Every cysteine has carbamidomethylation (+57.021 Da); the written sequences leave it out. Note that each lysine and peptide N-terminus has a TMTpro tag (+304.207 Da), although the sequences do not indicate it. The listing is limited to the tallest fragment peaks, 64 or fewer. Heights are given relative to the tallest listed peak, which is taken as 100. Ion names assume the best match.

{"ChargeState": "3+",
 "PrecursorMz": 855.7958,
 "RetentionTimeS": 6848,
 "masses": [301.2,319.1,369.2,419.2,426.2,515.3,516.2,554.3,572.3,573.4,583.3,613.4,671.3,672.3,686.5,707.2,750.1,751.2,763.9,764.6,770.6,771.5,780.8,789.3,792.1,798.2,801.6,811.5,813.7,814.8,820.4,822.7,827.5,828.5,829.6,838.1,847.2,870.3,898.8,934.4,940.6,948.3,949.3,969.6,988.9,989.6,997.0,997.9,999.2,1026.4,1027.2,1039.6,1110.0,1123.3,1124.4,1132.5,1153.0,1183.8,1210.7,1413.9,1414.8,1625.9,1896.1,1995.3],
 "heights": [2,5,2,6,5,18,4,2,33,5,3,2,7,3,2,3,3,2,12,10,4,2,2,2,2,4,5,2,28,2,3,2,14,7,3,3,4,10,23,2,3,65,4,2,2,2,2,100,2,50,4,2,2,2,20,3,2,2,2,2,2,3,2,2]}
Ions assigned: y3 +GDQ 319.1, y5 +PV 515.3, y6 +G 572.3, y7 +V 671.3, y8 +V 770.6, y9 +G 827.5, y10 +L 940.6, y11 +V 1039.6, b1 +N 419.2, b4 +PGL 686.5, b5 +D 801.6, b7 +PA 969.6, b9 +TI 1183.8, b11 +DD 1413.9, b12^2 +I 763.9, b13 +V 1625.9, b13^2 813.7, b14^2 +L 870.3, b15^2 +G 898.8, b16^2 +V 948.3, b17^2 +V 997.9, b18^2 +G 1026.4, b20^2 +PV 1124.4, y6-18 554.3, y7 iso1 672.3, y8 iso1 771.5, y9 iso1 828.5, b11 iso1 1414.8
Best candidate: NPGLDPATIDDIVLGVVGPVGDQ (confidence 99%)
Mods: only the fixed ones; Formula: C107[13C]7H186N26[15N]2O38; Calculated mass: 2564.3658 Da; Intensity explained: 81%; Bonds covered: 14 of 22; Protein match: Acetyl-CoA C-acetyltransferase (DEJ51_28210, A0A5P2DSR4); Specificity: one end was not made by the enzyme

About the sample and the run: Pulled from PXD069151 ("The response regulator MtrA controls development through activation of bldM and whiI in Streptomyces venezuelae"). The origin of the sample is Streptomyces venezuelae. The study asks how the response regulator MtrA controls development in Streptomyces venezuelae, whose deletion mutant is bald on R2YE but sporulates on MYM agar. Wild-type and mtrA deletion strains were grown on MYM or R2YE (without glucose) agar and compared by TMT-multiplexed proteomics. Conditions of this sample: strain: NRRL B-65442; material: mycelium from agar colonies; time: 5 days; mixed channels: wild type and mtrA deletion, each on MYM agar and R2YE agar; genome: NZ_CP018074.1. The digesting enzyme was trypsin. MS/MS on Orbitrap Eclipse, fragmentation by CID. Fragments were measured at unit resolution, so match them within 0.5 m/z.